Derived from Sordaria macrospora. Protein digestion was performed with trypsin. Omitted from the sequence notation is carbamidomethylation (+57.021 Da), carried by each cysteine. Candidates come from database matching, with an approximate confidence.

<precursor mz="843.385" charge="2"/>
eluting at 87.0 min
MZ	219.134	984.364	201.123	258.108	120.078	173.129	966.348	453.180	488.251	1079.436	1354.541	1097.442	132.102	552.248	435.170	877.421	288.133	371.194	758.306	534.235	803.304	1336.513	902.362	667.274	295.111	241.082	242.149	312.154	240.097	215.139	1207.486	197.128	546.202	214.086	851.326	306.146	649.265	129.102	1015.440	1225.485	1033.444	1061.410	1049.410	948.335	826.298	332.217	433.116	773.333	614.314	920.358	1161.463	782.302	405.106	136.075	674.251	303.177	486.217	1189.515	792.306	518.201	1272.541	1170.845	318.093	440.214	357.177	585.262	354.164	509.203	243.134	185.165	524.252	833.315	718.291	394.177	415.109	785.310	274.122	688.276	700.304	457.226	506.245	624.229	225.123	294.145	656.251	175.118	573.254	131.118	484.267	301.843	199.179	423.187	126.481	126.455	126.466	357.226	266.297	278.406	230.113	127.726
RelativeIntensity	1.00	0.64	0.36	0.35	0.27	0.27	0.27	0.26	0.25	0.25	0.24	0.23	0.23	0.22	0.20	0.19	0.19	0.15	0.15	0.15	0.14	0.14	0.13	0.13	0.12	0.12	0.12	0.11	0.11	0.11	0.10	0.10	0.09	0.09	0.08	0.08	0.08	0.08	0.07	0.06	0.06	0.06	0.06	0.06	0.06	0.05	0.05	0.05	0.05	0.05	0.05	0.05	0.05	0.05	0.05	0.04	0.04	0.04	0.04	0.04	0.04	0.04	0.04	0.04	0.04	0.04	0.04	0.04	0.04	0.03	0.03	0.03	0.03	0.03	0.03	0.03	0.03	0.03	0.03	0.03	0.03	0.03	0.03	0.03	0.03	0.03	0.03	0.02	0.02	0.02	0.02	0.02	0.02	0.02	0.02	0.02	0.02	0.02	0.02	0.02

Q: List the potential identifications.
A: {"GTFM(+15.99)VDDSDLQEISL": "99%"}

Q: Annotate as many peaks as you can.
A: 132.102: y1, 219.134: y2, 332.217: y3, 306.146: b3, 453.180: b4, 552.248: b5, 667.274: b6, 782.302: b7, 984.364: b9, 1097.442: b10, 1354.541: b12, 201.123: y2-H2O, 288.133: b3-H2O, 435.170: b4-H2O, 488.251: b5-CH4SO, 534.235: b5-H2O, 649.265: b6-H2O, 851.326: b8-H2O, 920.358: b9-CH4SO, 966.348: b9-H2O, 1033.444: b10-CH4SO, 1079.436: b10-H2O, 1207.486: b11-H2O, 524.252: a5, 215.139: EI-CO internal, 225.123: EI-H2O internal, 230.113: QE-CO internal, 240.097: QE-H2O internal, 242.149: LQ internal, 243.134: EI internal, 258.108: QE internal, 295.111: FM(+15.99) internal, 318.093: DDS internal, 357.177: DLQ internal, 371.194: LQE internal, 394.177: FM(+15.99)V internal, 433.116: DDSD internal, 486.217: DLQE internal, 509.203: FM(+15.99)VD internal, 120.078: imm. F